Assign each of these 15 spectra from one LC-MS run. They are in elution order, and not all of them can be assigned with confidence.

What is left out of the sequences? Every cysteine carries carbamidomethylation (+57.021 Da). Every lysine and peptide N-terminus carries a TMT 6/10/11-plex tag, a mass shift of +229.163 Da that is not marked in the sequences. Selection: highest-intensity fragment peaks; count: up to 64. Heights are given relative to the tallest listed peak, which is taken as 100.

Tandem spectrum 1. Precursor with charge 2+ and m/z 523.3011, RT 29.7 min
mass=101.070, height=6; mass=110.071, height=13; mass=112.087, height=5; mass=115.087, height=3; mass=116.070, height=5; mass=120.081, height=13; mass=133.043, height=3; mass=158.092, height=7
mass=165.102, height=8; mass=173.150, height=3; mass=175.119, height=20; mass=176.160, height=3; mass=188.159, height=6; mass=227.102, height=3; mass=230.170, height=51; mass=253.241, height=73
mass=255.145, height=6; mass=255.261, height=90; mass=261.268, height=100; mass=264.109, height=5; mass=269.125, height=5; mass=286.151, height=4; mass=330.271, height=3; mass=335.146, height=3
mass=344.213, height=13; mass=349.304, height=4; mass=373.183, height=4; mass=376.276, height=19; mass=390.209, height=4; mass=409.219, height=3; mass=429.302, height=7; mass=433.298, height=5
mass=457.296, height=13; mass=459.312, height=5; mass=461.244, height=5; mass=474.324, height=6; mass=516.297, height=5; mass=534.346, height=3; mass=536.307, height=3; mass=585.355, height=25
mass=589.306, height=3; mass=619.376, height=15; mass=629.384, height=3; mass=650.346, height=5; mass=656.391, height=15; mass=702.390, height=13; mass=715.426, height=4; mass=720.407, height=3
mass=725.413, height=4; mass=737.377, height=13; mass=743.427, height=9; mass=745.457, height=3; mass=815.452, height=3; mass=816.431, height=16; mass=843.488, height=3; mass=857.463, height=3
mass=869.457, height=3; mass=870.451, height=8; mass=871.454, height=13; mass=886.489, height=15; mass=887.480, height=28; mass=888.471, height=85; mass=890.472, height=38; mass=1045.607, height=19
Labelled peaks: intact tag (230.170) | b3 (585.355) | y1 (175.119) | b4 (656.391) | b1 (344.213) | b2 (457.296) | y6 (702.390) | b5 (743.427) | y1-NH3 (158.092) | a2 (429.302) | imm(Q) (101.070) | y4 (461.244) | imm(R-NH3) (112.087) | y3-NH3 (373.183) | b5-H2O (725.413) | y3 (390.209) | y2-NH3 (286.151) | a5 (715.426) | y5 (589.306)
Peptide candidates: {"NLQASQR": 0.90}

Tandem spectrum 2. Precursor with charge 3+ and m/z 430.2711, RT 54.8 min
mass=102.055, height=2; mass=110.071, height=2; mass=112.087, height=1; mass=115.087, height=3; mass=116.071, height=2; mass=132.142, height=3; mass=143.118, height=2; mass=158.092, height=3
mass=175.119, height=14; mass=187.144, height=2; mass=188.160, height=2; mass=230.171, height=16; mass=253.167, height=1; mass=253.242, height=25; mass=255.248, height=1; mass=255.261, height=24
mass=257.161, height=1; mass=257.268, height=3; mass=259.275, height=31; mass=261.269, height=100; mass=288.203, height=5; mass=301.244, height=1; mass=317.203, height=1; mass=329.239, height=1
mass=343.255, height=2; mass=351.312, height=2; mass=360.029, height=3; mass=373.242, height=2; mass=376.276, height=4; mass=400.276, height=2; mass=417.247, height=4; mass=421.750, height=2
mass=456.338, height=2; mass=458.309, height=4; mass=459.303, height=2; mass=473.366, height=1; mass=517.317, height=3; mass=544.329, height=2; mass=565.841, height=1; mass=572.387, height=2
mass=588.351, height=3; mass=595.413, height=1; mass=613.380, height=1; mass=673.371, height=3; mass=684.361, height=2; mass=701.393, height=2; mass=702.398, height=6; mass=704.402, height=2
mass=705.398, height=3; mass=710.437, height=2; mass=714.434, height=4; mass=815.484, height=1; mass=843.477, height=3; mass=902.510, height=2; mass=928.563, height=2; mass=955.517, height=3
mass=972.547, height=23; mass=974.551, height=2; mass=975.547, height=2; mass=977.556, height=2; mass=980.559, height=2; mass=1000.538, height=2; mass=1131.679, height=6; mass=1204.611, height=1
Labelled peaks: no ion series assigned
Peptide candidates: not identified

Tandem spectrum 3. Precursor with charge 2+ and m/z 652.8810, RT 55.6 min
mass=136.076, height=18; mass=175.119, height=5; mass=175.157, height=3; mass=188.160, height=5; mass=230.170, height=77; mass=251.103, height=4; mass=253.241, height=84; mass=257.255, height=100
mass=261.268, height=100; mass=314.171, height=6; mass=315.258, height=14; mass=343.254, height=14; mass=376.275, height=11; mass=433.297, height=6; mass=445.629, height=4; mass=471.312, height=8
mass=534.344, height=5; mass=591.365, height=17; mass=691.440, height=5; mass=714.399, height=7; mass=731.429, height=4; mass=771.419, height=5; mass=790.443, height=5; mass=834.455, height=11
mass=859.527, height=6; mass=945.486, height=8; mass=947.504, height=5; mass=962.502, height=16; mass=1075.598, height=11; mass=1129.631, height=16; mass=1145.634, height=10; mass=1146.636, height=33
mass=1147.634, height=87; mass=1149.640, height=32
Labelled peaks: intact tag (230.170) | y4 (591.365) | y7 (962.502) | a1 (315.258) | b1 (343.254) | y1 (376.275) | y6 (834.455) | y7-NH3 (945.486) | b2 (471.312) | b4 (714.399) | y2 (433.297) | y3 (534.344) | b5 (771.419)
Peptide candidates: {"IQNEGTGK": 0.95}

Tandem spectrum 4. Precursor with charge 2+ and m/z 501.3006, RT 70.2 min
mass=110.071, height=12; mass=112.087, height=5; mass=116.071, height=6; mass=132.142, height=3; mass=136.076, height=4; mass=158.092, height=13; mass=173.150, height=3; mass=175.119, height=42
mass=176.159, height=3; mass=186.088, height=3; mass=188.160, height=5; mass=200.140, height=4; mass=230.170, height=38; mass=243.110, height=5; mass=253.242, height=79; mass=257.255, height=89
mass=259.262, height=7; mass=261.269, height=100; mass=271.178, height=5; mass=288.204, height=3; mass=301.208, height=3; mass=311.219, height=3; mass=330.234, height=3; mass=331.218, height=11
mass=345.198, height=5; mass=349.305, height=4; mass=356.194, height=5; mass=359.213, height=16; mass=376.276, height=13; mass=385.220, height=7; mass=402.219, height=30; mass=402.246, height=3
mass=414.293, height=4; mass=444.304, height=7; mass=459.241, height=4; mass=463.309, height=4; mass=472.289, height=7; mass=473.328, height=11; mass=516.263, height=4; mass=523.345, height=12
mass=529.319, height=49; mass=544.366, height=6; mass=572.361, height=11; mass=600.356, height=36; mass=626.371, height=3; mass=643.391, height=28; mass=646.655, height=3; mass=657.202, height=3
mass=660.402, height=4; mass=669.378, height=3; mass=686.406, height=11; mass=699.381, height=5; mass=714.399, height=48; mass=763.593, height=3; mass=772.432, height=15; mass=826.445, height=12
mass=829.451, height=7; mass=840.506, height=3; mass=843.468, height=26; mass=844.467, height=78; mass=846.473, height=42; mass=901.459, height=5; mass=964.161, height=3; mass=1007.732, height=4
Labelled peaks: b3 (529.319) | b5 (714.399) | y1 (175.119) | intact tag (230.170) | b4 (600.356) | y6 (643.391) | b1 (359.213) | y1-NH3 (158.092) | a4 (572.361) | a1 (331.218) | a5 (686.406) | y3-NH3 (385.220) | a2 (444.304) | int(GAN) (243.110) | y2-NH3 (271.178) | int(LGAN) (356.194) | imm(R-NH3) (112.087) | y2 (288.204) | y3 (402.246)
Peptide candidates: {"ELGANLR": 0.85}

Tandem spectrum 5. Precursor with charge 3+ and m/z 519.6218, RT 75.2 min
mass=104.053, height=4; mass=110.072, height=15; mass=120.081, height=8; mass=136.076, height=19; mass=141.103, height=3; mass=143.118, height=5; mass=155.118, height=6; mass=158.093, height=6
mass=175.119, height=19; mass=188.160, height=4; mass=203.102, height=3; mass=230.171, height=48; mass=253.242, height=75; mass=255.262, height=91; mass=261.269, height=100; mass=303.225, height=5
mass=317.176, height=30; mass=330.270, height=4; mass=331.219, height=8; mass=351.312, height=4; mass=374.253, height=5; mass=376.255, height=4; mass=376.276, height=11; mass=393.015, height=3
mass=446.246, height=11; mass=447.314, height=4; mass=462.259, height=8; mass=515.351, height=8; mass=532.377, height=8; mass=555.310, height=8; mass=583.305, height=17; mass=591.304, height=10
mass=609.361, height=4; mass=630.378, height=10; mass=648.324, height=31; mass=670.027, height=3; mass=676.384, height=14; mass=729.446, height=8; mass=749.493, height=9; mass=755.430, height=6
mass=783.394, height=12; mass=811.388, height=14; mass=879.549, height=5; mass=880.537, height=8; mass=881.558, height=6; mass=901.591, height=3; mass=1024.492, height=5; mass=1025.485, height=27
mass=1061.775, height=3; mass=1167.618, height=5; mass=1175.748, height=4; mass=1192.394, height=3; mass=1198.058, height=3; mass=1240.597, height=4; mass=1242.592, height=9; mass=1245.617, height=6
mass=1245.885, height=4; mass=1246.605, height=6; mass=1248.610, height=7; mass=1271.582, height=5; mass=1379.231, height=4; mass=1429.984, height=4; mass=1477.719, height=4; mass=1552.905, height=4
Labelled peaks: intact tag (230.171) | b4 (648.324) | b7 (1025.485) | imm(Y) (136.076) | y1 (175.119) | b5 (811.388) | a5 (783.394) | y3-NH3 (630.378) | b3 (591.304) | y2-NH3 (515.351) | b2 (462.259) | b1 (331.219) | y2 (532.377) | y4-NH3 (729.446) | y1-NH3 (158.093) | a1 (303.225) | imm(M) (104.053)
Peptide candidates: {"TMEGYVDKR": 0.95}

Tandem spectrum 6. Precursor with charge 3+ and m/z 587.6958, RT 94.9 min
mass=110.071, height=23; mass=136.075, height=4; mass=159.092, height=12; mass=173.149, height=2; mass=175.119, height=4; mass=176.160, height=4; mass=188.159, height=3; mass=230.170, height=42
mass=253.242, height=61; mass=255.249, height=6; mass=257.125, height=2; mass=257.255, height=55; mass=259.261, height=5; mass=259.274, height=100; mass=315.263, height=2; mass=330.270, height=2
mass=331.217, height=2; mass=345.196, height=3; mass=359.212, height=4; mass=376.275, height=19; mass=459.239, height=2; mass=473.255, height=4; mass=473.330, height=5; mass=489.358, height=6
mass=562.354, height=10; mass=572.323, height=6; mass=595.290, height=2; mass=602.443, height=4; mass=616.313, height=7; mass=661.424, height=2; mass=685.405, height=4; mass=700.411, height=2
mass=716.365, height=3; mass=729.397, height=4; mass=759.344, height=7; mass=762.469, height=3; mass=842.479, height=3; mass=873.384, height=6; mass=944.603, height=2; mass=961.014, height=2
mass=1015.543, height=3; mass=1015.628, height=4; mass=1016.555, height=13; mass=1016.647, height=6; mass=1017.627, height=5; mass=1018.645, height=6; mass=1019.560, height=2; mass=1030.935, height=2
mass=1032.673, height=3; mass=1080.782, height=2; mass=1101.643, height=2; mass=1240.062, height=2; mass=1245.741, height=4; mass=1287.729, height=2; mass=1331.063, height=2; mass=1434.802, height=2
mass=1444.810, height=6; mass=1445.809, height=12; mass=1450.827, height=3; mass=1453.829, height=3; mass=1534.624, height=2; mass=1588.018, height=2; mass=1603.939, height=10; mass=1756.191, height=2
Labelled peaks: intact tag (230.170) | y1 (376.275) | b4 (616.313) | b5 (729.397) | b1 (359.212) | y5 (1032.673) | b6 (842.479) | a1 (331.217)
Peptide candidates: {"EGAELLGKEK": 0.70}

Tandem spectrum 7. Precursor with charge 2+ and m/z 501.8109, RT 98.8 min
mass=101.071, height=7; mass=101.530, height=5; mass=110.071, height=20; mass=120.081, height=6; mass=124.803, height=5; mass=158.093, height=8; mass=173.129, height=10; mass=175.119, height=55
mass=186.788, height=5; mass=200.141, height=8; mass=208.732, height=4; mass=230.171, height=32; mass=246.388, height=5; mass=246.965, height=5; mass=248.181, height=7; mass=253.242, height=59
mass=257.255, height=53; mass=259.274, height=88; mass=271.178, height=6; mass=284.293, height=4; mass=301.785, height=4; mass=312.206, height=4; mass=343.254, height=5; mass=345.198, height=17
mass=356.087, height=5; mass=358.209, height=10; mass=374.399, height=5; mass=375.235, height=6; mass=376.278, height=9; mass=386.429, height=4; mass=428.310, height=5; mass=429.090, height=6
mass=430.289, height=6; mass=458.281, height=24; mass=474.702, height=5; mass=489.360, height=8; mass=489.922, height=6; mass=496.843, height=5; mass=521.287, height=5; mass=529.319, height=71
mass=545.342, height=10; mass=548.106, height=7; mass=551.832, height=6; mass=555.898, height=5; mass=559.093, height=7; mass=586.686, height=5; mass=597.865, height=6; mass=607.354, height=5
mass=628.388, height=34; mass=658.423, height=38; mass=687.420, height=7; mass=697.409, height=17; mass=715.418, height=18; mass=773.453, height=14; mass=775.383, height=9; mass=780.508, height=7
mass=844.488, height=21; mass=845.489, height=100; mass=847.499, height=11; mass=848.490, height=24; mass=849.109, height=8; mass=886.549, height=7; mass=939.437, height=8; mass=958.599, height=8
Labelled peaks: b3 (529.319) | y1 (175.119) | y6 (658.423) | b4 (628.388) | intact tag (230.171) | b2 (458.281) | b5 (715.418) | b5-H2O (697.409) | b1 (345.198) | y3-NH3 (358.209) | y5 (545.342) | y1-NH3 (158.093) | a5 (687.420) | y3 (375.235) | a2 (430.289) | y2-NH3 (271.178)
Peptide candidates: {"DLAVSLR": 0.80}

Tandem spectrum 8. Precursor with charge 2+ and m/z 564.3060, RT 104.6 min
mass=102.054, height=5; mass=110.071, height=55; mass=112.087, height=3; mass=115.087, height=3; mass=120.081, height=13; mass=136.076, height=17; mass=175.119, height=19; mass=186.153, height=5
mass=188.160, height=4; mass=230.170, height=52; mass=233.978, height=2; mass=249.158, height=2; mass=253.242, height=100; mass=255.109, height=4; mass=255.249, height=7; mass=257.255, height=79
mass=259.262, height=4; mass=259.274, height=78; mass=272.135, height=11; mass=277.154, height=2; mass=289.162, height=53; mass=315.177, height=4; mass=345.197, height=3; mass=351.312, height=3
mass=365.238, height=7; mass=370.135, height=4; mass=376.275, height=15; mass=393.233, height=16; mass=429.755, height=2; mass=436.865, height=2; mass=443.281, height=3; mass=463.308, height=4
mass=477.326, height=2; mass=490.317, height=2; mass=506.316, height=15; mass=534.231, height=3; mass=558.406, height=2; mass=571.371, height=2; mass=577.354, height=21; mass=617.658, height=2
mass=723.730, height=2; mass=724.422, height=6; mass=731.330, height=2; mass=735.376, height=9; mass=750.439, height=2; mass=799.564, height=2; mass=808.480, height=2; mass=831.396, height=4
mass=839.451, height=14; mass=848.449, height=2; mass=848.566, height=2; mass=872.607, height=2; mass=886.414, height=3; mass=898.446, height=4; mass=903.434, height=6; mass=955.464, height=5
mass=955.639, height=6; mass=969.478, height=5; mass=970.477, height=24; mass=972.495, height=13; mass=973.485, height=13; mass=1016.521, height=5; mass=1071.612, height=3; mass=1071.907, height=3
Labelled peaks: y2 (289.162) | intact tag (230.170) | b3 (577.354) | y1 (175.119) | imm(Y) (136.076) | b1 (393.233) | b2 (506.316) | b5 (839.451) | imm(F) (120.081) | y2-NH3 (272.135) | y6 (735.376) | a1 (365.238) | b4 (724.422) | y4-NH3 (534.231) | imm(R-NH3) (112.087)
Peptide candidates: {"YLAFDNR": 0.80}

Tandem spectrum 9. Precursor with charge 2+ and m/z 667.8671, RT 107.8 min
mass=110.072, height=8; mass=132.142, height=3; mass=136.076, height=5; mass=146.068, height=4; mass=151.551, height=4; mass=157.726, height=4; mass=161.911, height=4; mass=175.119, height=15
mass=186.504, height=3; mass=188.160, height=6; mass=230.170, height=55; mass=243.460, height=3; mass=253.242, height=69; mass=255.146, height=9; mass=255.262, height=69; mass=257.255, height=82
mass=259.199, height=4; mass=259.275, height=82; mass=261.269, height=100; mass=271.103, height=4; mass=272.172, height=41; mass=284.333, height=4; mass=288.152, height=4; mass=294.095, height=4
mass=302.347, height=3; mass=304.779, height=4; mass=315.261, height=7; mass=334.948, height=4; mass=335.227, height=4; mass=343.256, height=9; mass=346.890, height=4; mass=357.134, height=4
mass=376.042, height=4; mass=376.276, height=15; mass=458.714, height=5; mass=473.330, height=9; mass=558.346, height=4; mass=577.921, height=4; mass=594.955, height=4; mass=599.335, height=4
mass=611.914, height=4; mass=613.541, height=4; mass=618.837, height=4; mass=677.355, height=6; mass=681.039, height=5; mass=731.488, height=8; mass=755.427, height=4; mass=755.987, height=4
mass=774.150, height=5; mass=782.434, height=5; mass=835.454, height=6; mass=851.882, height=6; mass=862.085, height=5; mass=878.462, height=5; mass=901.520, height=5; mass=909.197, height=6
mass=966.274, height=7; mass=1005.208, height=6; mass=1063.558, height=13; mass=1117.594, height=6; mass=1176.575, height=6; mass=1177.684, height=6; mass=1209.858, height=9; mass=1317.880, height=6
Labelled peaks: intact tag (230.170) | y2 (272.172) | y1 (175.119) | b8 (1063.558) | a3 (473.330) | y2-NH3 (255.146) | b1 (343.256) | a1 (315.261) | b6 (835.454) | imm(Y) (136.076) | b4 (558.346)
Peptide candidates: {"LTGGYNLDPR": 0.75}

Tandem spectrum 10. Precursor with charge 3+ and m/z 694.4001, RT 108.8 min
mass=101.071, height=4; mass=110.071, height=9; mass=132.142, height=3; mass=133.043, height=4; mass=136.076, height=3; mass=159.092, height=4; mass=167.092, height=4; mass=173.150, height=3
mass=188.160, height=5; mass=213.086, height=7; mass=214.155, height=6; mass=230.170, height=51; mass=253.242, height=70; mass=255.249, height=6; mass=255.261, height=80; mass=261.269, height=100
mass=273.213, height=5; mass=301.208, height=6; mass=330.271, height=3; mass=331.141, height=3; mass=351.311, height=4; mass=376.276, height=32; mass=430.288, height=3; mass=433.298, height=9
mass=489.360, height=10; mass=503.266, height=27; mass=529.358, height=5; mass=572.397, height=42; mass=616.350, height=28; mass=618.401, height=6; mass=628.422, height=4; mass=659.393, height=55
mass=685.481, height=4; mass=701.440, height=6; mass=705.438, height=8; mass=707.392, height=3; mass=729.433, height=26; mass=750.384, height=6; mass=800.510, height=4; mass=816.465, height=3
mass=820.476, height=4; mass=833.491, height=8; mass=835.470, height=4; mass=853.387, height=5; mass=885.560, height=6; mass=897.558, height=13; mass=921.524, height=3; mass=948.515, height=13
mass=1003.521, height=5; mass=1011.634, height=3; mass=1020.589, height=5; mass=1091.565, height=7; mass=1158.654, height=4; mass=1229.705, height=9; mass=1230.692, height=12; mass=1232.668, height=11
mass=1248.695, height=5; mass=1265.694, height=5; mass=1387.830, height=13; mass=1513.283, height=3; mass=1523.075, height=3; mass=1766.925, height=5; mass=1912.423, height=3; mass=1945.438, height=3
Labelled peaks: intact tag (230.170) | y1 (376.276) | y6 (948.515) | b7-H2O (1230.692) | y2 (489.360) | y5 (833.491) | y4 (705.438) | y3 (618.401) | b5 (1020.589) | b7 (1248.695) | y9 (1265.694) | imm(Q) (101.071) | y5-NH3 (816.465)
Peptide candidates: {"NKDGFIDQSELK": 0.99}

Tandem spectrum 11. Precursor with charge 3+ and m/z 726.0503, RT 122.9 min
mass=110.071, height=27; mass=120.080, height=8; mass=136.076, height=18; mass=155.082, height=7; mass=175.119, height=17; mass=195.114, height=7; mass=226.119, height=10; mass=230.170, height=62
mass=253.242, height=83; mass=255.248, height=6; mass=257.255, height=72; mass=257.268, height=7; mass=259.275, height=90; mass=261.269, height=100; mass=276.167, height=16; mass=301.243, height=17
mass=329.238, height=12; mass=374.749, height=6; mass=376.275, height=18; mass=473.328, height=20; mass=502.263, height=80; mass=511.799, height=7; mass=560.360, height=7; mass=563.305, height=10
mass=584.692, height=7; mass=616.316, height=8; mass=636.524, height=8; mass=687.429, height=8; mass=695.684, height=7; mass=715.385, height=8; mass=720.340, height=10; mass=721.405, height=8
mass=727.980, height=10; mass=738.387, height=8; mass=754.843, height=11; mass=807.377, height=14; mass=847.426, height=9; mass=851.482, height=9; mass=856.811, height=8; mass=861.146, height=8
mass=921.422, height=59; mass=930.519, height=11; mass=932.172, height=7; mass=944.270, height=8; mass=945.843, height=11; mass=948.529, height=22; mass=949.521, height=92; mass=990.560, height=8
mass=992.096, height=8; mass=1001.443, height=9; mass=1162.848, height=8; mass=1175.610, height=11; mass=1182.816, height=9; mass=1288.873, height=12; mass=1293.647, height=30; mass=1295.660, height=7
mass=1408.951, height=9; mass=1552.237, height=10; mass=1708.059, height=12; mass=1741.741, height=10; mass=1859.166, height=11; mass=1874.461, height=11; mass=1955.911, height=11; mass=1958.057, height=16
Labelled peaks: intact tag (230.170) | b6 (921.422) | y7 (948.529) | y2 (473.328) | imm(Y) (136.076) | y1 (376.275) | b5 (807.377) | y7-H2O (930.519) | b4 (720.340) | a3 (563.305) | b7-NH3 (1001.443) | y6 (851.482) | y3 (560.360)
Peptide candidates: {"TEMESNPPLPGAYSPK": 0.98}

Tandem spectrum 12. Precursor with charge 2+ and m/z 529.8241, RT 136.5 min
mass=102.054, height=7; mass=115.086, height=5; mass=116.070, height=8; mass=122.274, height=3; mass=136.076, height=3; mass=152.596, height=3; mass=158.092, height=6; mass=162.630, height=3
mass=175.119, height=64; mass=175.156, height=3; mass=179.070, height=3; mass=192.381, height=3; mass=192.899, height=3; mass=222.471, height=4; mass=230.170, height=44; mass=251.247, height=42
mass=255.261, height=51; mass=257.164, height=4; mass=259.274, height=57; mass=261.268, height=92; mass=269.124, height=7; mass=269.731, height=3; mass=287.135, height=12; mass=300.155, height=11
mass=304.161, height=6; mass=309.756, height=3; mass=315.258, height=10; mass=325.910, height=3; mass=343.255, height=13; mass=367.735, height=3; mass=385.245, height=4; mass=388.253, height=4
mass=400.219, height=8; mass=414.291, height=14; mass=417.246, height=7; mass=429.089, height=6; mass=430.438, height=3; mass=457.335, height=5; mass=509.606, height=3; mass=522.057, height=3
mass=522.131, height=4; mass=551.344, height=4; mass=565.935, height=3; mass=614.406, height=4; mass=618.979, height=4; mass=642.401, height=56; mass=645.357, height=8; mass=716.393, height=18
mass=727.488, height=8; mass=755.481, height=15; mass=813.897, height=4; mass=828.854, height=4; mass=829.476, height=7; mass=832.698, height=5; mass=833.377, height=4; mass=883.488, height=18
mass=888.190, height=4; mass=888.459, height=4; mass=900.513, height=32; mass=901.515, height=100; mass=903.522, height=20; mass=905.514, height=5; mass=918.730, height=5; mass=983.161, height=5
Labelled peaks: y1 (175.119) | b4 (642.401) | intact tag (230.170) | y6 (716.393) | b5 (755.481) | b2 (414.291) | b1 (343.255) | y2-NH3 (287.135) | int(ADL) (300.155) | a1 (315.258) | y3-NH3 (400.219) | y5 (645.357) | a5 (727.488) | imm(E) (102.054) | y3 (417.246) | y2 (304.161) | y1-NH3 (158.092) | a4 (614.406)
Peptide candidates: {"LADLIER": 0.20, "LADLLER": 0.20, "IADIIER": 0.10}
Leucine and isoleucine cannot be told apart here.

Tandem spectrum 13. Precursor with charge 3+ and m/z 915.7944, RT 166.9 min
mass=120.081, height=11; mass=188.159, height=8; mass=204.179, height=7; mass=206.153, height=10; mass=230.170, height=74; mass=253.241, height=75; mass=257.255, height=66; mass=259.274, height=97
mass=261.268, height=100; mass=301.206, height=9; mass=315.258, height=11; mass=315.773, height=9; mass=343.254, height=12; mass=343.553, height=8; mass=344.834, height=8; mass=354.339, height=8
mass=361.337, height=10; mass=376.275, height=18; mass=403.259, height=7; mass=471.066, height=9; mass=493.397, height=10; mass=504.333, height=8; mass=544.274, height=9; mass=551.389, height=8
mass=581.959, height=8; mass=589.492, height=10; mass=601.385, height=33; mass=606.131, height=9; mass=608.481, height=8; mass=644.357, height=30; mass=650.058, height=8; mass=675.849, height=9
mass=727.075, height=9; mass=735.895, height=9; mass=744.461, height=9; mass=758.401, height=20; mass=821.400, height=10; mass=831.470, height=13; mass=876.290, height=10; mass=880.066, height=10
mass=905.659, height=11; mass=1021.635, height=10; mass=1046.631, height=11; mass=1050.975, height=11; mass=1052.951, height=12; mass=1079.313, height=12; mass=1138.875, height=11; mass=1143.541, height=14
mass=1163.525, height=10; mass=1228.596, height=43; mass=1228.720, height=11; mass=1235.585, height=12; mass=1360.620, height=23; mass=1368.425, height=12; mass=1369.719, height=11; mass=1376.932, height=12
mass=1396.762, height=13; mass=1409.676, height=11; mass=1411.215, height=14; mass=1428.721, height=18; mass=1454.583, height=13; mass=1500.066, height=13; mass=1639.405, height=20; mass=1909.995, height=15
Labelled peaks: intact tag (230.170) | b8-NH3 (1228.596) | y3 (601.385) | b3 (644.357) | b9 (1360.620) | b4 (758.401) | y1 (376.275) | y5 (831.470) | b1 (343.254) | imm(F) (120.081) | a1 (315.258) | y2 (504.333)
Peptide candidates: {"LWDNPNEFDPDRWETPQK": 0.90}

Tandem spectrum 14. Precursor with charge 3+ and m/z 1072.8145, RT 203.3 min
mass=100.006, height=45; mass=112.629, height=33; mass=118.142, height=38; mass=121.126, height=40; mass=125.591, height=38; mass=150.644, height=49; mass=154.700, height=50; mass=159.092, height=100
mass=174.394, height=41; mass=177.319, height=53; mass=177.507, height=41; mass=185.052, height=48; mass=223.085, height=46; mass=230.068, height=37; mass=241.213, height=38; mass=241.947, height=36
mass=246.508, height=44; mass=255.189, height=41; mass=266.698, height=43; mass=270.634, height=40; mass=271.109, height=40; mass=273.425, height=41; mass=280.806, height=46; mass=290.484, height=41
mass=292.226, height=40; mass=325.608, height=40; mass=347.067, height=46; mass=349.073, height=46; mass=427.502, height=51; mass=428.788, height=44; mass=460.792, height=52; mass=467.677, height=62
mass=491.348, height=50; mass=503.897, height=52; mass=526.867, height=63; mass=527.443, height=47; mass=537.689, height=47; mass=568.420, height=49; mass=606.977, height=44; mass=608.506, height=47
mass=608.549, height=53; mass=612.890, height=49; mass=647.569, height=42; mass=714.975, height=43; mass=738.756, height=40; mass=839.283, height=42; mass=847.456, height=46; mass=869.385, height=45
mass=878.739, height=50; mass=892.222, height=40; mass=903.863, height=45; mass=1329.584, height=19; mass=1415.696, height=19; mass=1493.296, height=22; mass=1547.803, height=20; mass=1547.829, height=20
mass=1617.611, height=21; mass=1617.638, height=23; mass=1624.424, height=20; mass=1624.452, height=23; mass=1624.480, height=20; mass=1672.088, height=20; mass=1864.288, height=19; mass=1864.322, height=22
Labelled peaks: no ion series assigned
Peptide candidates: unidentified

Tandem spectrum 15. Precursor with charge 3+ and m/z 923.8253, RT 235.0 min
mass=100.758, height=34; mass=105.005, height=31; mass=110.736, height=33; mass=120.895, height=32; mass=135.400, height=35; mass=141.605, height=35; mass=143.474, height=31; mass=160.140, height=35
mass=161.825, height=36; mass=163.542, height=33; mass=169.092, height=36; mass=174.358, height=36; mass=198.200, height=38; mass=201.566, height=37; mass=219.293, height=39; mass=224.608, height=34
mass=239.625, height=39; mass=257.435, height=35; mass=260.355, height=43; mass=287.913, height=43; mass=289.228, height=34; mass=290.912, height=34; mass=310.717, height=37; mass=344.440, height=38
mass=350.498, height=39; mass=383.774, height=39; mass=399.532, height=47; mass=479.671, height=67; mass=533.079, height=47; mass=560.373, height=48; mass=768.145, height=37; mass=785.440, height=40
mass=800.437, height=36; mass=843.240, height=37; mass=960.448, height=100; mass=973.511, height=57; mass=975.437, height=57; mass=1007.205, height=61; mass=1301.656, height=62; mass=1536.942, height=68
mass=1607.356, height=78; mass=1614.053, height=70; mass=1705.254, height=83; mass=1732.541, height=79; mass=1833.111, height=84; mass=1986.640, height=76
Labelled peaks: no ion series assigned
Peptide candidates: not identified

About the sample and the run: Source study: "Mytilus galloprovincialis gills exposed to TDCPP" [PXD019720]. Material from Mytilus galloprovincialis was analysed. Conditions of this sample: run type: fraction series; material: gills; mixed conditions: control, solvent control (acetone) and TDCPP 10 µg/L at 7 and 28 days; extract: high pH reversed-phase peptide fraction; fraction: fraction 4. Proteins were proteolysed with trypsin. For these measurements the instrument was LTQ Orbitrap Elite.